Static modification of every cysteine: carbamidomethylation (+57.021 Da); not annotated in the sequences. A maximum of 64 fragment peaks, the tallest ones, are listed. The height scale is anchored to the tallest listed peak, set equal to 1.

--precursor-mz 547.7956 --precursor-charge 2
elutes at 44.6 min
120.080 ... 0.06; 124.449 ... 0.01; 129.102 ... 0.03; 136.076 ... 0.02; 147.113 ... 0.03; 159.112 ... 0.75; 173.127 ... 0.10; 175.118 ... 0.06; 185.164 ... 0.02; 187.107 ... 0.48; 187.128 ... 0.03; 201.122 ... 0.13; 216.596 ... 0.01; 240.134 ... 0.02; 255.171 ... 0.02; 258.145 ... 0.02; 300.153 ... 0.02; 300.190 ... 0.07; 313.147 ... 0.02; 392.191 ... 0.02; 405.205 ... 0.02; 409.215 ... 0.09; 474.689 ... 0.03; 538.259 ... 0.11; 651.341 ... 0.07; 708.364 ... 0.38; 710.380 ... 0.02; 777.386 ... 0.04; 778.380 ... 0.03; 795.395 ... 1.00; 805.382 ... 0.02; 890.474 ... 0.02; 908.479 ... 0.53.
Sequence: SVISGLESFR
Posterior probability: 99%
PTMs: none; Theoretical neutral mass: 1093.5768 Da; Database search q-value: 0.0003; Neutral mass: 1093.577 Da; Order not shown by the fragments: S1-V2, S8-F9
Explained peaks: 175.118 -> y1, 409.215 -> y3, 538.259 -> y4, 651.341 -> y5, 708.364 -> y6, 795.395 -> y7, 908.479 -> y8, 187.107 -> b2, 300.190 -> b3, 392.191 -> y3-17, 777.386 -> y7-18, 890.474 -> y8-18, 159.112 -> a2, 173.127 -> internal IS-28, 201.122 -> internal IS, 240.134 -> internal ISG-18, 258.145 -> internal ISG, 300.153 -> internal GLE, 120.080 -> immonium F

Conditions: The sample material stems from Caenorhabditis elegans. Recorded for this sample: material: embryos; treatment: heat stress (26 °C); extract: GFP-Trap immunoprecipitation. Proteolysis: trypsin. Instrument: Orbitrap Exploris 480 (fragmentation by HCD).